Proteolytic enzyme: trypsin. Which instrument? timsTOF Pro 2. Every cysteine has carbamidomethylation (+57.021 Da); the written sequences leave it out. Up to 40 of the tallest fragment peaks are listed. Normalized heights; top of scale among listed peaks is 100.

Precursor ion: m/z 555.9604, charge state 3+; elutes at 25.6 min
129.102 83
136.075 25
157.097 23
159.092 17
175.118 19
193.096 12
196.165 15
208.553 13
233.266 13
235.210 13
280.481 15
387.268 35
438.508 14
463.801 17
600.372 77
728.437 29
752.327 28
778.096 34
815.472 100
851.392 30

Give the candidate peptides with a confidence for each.
  GVSEHQNVSQNVVLR	99%

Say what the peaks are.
[(175.118, "y1"), (387.268, "y3"), (600.372, "y5"), (728.437, "y6"), (815.472, "y7"), (157.097, "b2"), (752.327, "b7"), (851.392, "b8"), (129.102, "a2")]